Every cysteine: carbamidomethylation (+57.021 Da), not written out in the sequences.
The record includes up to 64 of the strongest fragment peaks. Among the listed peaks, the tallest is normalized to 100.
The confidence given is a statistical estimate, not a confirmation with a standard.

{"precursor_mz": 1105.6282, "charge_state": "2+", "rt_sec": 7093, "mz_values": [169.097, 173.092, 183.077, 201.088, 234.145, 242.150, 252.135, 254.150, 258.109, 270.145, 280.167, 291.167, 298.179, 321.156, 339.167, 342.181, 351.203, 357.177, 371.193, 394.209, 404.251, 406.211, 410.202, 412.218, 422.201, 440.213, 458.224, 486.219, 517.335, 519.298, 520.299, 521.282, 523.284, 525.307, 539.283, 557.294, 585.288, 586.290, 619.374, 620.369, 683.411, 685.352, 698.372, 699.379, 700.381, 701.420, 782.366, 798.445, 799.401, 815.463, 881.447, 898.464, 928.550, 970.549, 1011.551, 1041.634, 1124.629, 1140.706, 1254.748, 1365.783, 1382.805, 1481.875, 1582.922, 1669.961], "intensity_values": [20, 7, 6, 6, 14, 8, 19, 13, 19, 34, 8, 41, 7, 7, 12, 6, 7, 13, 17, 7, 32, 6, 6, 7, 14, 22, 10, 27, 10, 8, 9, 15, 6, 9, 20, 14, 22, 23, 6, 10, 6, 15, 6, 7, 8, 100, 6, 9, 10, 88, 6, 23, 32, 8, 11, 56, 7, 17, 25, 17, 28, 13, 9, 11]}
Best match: ASIPATSTVQNVLINPSLIGSK
Confidence: 99%
Mods: none | Monoisotopic mass: 2209.2318 Da | Precursor mass error: +4.5 ppm | Intensity explained: 64% | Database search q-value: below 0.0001 | From protein: Transcription initiation factor TFIID subunit 9 (Taf9, Q8VI33) | Protein positions: 201-222 | Organism: Mus musculus | Precursor neutral mass: 2209.242 Da | Residues the ladder does not order: A1-T6, P16-S17, S21-K22
Marked peaks:
| m/z | ion |
|---|---|
| 701.420 | y7 |
| 815.463 | y8 |
| 1041.634 | y10 |
| 291.167 | y3 |
| 270.145 | PAT internal |
| 928.550 | y9 |
| 404.251 | y4 |
| 1382.805 | y13 |
| 1254.748 | y12 |
| 169.097 | PA internal |
| 252.135 | PAT-H2O internal |
| 1365.783 | y13-NH3 |
| 1140.706 | y11 |
| 234.145 | y2 |
| 557.294 | PATSTV internal |
| 357.177 | PATS internal |
| 254.150 | b3-H2O |
| 1481.875 | y14 |
| 1669.961 | y16 |
| 517.335 | y5 |
| 458.224 | PATST internal |
| 798.445 | y8-NH3 |
| 1582.922 | y15 |
| 280.167 | SIP-H2O internal |
| 298.179 | SIP internal |
| 412.218 | INPS internal |
| 173.092 | AT internal |
| 351.203 | b4-H2O |
| 683.411 | y7-H2O |
| 523.284 | b6-H2O |
| 342.181 | VQN internal |

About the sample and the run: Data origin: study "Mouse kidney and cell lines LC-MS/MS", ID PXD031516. Species sampled: Mus musculus. Conditions of this sample: genotype: wild type. The proteins were cleaved with trypsin. Dissociation method: HCD.